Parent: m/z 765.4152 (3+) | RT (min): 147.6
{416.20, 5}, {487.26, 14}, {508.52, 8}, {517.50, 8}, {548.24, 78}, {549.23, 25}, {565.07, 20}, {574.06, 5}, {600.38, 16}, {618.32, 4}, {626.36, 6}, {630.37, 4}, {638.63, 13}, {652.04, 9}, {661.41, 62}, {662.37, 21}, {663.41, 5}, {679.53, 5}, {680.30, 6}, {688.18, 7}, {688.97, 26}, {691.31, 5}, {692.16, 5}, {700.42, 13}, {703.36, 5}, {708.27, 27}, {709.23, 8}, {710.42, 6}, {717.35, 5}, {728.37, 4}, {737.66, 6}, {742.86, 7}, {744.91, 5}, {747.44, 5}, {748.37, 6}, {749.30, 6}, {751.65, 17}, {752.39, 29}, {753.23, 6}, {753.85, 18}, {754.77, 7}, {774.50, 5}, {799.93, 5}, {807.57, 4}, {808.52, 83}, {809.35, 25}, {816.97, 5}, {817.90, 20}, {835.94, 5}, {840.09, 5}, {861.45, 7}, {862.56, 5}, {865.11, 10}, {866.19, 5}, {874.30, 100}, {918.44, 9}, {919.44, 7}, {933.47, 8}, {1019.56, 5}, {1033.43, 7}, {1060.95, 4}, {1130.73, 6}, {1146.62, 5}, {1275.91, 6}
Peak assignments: 548.24 -> y4 | 661.41 -> y5 | 774.50 -> y6 | 861.45 -> y7 | 918.44 -> y8 | 1019.56 -> y9 | 703.36 -> b4 | 1033.43 -> b7 | 1146.62 -> b8 | 638.63 -> b9^2+ | 688.97 -> b10^2+ | 717.35 -> b11^2+ | 817.90 -> b13^2+ | 874.30 -> b14^2+ | 708.27 -> b11-H2O^2+ | 808.52 -> b13-H2O^2+ | 865.11 -> b14-H2O^2+ | 549.23 -> y4 iso1 | 662.37 -> y5 iso1 | 862.56 -> y7 iso1
Putative peptide: [+229.1629]-SLC[+57.0215]INDTLETGSILPYLR
Posterior probability: 99%
Error: +2.0 ppm
Explained intensity: 59%
Backbone bonds with an ion: 9 of 17
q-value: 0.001
From protein: UPF0528 protein (PAPYR_4569, A0ABQ8UP72)
Location: 99-116

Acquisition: Source organism: Paratrimastix pyriformis. Sample conditions: material: cells; tmt channels: differential centrifugation subcellular fractions (LOPIT). Protease for the digest: trypsin. Fragmentation: CID; instrument: Orbitrap Fusion. Expect fragment mass errors of up to 0.5 m/z.